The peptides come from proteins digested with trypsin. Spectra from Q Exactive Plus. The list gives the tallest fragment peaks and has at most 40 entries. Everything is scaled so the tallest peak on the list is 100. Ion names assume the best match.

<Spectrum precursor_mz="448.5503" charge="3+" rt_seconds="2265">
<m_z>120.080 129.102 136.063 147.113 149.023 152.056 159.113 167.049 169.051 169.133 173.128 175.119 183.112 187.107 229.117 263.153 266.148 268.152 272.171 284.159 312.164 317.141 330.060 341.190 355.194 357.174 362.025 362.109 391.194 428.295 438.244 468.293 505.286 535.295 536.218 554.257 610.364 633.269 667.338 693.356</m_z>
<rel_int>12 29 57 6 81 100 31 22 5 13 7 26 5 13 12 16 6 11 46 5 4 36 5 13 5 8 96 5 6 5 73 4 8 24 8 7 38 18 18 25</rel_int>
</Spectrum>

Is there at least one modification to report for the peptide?
Yes. On the peptide: phosphorylation on S10.

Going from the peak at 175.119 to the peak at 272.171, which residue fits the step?
The gap amounts to 97.052; the matching residue is proline (P) at residue mass 97.053.

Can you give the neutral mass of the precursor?
Subtract 1.00728 from the m/z and multiply the result by 3: 1342.629 Da.

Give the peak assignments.
175.119 [y1 +R] | 272.171 [y2 +P] | 536.218 [y4 +PS(ph)] | 633.269 [y5 +P] | 317.141 [y5++] | 229.117 [b2 +LD] | 357.174 [b3 +Q] | 341.190 [y3-H3PO4] | 438.244 [y4-H3PO4] | 268.152 [y5-H3PO4++] | 535.295 [b5-H2O] | 693.356 [b7-H2O] | 266.148 [internal APP] | 284.159 [internal PVS] | 355.194 [internal PVSA] | 362.109 [internal PPS(ph)]

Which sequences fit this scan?
LDQPVSAPPS(ph)PR (almost certain, 99%)

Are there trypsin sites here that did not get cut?
None were missed.